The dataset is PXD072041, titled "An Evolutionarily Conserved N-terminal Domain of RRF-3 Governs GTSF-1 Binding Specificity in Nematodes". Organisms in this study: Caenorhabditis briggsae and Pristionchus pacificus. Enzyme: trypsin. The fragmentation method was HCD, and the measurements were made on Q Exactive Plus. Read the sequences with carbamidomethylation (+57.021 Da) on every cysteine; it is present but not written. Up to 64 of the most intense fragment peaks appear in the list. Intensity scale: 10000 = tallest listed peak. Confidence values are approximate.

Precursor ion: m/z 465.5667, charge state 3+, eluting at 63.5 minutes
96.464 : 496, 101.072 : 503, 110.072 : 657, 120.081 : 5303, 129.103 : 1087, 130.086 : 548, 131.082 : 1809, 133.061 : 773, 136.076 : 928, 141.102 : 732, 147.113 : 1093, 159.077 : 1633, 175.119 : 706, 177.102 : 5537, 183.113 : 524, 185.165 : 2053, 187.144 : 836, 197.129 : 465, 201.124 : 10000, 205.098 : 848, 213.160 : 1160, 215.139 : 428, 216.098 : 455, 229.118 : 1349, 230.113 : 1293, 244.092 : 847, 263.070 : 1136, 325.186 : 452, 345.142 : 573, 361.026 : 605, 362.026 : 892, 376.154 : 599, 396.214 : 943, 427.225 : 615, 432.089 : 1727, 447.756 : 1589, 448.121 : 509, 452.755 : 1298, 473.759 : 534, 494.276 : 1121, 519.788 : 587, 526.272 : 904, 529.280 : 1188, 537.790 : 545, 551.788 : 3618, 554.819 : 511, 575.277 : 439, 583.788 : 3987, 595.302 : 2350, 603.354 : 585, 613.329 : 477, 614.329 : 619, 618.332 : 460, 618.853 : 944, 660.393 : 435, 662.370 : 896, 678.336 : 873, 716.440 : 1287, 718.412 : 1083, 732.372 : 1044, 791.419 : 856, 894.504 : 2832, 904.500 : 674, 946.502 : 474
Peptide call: DLDM[+15.9949]LLM[+15.9949]NNKR 98%
Theoretical neutral mass: 1393.6694 Da
Precursor error: +6.4 ppm
Explained intensity: 34%
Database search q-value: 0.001
Observed mass: 1393.678 Da
Assignments: 201.124 is a_2; 583.788 is y_9 2+; 551.788 is y_9-CH4SO 2+; 229.118 is b_2; 452.755 is y_7 2+; 494.276 is y_8-CH4SO 2+; 396.214 is y_6 2+; 526.272 is y_8 2+; 678.336 is y_5; 791.419 is y_6; 175.119 is y_1; 904.500 is y_7; 427.225 is y_10 3+; 376.154 is int LDM[+15.9949]; 575.277 is y_9-NH3 2+